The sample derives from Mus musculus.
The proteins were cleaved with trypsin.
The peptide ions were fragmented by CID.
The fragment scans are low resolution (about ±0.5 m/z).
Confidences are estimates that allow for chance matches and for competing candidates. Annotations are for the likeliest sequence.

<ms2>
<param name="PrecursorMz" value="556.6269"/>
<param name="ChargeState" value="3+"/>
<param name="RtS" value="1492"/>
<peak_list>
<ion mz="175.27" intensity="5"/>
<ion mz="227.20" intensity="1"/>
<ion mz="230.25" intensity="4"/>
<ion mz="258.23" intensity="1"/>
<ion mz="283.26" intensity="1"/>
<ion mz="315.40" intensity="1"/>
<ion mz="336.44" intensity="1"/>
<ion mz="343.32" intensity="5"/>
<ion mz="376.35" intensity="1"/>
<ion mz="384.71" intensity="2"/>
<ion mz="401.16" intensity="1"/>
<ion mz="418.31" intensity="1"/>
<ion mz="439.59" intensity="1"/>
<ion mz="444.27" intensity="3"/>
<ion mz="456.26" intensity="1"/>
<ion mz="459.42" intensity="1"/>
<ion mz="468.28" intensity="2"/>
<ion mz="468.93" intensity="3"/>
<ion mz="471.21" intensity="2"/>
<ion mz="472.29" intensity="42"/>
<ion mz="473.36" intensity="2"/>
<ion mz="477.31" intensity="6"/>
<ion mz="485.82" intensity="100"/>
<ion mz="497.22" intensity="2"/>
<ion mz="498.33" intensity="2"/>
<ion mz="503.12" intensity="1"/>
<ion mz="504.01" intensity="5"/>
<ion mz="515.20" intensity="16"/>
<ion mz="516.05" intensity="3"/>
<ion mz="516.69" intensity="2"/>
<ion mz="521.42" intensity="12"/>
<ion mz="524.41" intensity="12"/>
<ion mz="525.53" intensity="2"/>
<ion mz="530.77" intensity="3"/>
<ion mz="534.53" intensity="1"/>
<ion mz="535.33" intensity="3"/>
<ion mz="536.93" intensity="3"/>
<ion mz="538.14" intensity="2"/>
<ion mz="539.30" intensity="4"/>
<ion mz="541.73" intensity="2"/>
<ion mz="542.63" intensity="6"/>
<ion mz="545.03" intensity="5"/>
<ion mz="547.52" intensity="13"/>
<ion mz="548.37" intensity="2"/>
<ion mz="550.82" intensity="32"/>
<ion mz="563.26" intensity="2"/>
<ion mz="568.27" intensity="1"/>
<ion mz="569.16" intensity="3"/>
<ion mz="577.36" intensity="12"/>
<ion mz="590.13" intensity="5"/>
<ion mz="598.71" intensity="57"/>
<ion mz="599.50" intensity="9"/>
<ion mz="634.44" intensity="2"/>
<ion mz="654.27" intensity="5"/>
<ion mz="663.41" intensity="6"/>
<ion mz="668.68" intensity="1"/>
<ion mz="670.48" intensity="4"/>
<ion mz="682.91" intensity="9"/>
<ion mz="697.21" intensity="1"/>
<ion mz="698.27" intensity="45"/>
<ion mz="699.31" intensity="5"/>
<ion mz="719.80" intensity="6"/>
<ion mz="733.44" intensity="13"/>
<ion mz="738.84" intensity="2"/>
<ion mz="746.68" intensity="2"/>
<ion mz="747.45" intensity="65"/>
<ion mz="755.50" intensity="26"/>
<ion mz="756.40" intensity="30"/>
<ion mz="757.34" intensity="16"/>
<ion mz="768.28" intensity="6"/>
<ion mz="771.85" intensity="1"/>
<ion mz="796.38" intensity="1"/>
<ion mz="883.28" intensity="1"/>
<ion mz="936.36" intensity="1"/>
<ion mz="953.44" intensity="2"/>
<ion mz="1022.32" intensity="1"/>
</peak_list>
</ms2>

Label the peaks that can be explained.
y1+ at 175.27 | b1+ at 343.32 | a2+ at 444.27 | b2+ at 472.29 | b2+ iso1 at 473.36 | y8++ at 485.82 | y4-NH3+ at 498.33 | y4+ at 515.20 | y4+ iso1 at 516.05 | b8++ at 577.36 | y10++ at 598.71 | y11++ at 663.41 | b10++ at 682.91 | b4+ at 698.27 | b4+ iso1 at 699.31 | b11++ at 747.45 | b5+ at 755.50

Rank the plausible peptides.
(tmt)-LEPEGQNRPNER (confidence 99%)

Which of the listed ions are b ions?
b1, b2, b4, b5, b8, b10 and b11.

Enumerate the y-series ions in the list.
y1, y4, y8, y10 and y11.

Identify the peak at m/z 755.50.
m/z 755.50 is due to b5+, that is, the first 5 residues (LEPEG), charge 1+.